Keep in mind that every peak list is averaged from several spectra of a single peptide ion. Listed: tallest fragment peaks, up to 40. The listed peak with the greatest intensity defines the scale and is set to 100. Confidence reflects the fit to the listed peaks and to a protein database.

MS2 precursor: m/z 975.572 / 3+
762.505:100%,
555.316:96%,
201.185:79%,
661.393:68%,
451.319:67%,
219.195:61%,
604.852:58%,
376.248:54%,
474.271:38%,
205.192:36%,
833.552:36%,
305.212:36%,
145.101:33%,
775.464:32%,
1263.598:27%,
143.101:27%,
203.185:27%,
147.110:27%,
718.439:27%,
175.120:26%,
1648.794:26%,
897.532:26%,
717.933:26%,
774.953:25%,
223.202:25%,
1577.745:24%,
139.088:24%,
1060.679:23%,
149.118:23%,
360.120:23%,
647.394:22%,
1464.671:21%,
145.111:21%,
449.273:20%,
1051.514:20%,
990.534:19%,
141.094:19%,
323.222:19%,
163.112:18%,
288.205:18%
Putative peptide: (itraq8)-C(cam)K(itraq8)PDVIINTGSAGGLAPTLK(itraq8)
Estimated probability: 0.99
Could also be: nothing close
Modifications: an iTRAQ 8-plex tag on the N-terminus, carbamidomethylation on C1, an iTRAQ 8-plex tag on K2 and an iTRAQ 8-plex tag on K20
Chemical formula: C108[13C]21H222N33[15N]3O37S
Intensity explained: 46%
Bonds covered: 10 of 19
From protein: 5'-methylthioadenosine/S-adenosylhomocysteine nucleosidase (mtnN, P0AF12)
Protein positions: 66-85
Taxon: Escherichia coli
Order taken from the database: C1-K2, P3-D4, T9-A12, G13-L15, P17-L19
Interpreted peaks:
451.319  y1
762.505  y4
833.552  y5
1060.679  y8
897.532  b2
449.273  b2++
555.316  b4++
604.852  b5++
661.393  b6++
717.933  b7++
774.953  b8++
305.212  intact tag
718.439  b7++ M+1
775.464  b8++ M+1

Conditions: Species of origin: Escherichia coli. Fragmentation technique: HCD.